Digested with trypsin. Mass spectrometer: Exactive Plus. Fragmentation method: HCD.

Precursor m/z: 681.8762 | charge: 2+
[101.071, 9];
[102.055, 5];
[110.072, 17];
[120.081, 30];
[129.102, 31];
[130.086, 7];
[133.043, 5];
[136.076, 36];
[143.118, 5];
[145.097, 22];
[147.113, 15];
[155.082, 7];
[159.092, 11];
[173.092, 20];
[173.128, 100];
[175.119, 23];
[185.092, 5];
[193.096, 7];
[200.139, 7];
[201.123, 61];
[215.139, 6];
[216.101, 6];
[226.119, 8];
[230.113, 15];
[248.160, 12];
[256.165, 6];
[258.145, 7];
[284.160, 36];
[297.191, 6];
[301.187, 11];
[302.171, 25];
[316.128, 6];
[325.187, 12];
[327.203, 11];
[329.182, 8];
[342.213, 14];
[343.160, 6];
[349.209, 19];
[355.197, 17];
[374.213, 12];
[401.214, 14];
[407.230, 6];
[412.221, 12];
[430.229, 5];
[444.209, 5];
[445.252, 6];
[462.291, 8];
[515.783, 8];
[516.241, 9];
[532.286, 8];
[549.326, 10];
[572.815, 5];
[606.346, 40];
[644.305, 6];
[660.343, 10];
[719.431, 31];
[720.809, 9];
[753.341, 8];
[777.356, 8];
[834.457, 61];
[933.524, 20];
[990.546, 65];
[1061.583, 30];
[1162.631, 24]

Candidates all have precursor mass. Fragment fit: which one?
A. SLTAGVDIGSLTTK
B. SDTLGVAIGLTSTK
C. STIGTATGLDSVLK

Option: A; peptide: SLTAGVDIGSLTTK. Per candidate, the matched b and y ions number 15 for A, 5 for B and 3 for C.

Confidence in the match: 0.99
Fragment annotation: y(1) +K at 147.113; y(2) +T at 248.160; y(3) +T at 349.209; y(4) +L at 462.291; y(5) +S at 549.326; y(6) +G at 606.346; y(7) +I at 719.431; y(8) +D at 834.457; y(9) +V at 933.524; y(10) +G at 990.546; y(11) +A at 1061.583; y(12) +T at 1162.631; b(2) +SL at 201.123; b(3) +T at 302.171; b(5) +AG at 430.229; y(1)-18 at 129.102; y(1)-17 at 130.086; y(12)-18^2 at 572.815; b(3)-18 at 284.160; b(4)-18 at 355.197; b(5)-18 at 412.221; a(2) at 173.128; int. TA-28 at 145.097; int. TA-18 at 155.082; int. TA at 173.092; int. LT at 215.139; int. TAG at 230.113; int. IGS at 258.145; int. TAGV at 329.182; int. AGVD at 343.160